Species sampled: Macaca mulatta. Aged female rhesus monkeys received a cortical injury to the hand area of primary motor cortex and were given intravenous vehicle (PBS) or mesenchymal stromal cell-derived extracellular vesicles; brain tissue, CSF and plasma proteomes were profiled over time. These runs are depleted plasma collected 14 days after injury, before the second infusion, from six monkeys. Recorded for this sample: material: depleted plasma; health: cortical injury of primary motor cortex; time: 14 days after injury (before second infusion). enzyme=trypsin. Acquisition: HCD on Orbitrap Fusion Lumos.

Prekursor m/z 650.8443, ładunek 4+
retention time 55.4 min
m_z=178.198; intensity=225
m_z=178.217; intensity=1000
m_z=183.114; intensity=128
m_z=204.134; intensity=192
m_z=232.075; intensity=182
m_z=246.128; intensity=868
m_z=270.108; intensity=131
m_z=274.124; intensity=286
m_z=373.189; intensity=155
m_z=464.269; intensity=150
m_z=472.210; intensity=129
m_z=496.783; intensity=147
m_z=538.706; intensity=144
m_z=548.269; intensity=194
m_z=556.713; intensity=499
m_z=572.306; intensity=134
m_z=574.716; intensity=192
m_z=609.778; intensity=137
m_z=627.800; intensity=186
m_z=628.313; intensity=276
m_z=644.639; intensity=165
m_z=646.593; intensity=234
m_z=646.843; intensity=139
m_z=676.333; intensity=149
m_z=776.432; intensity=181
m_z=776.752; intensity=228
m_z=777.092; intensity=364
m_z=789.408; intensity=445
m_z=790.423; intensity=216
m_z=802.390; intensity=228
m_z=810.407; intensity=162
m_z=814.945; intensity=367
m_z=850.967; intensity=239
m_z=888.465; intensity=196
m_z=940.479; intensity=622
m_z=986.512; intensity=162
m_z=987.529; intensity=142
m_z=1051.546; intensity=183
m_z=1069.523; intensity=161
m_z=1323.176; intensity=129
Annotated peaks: 246.128 a2, 789.408 y7, 814.945 y14++, 274.124 b2, 646.593 parent-NH3++++, 802.390 b7, 888.465 y8, 548.269 y5, 204.134 y2, 776.432 y21+++, 373.189 b3, 676.333 y6, 646.843 parent-NH3++++ M+1
First choice: C[Carbamidomethyl]LVEKGDVAFVKHQTVLQNTEGK
Est. probability: 90%
Formula: C113H186N32O36S
Bonds covered: 9 of 22
Protein match: Serotransferrin (TF, F7DHR8)
Residues: 542-564
Precursor neutral mass: 2599.348 Da
Order not fixed by the main ion series: C1-L2, E4-D7, V8-A9, F10-T15, N19-E21, G22-K23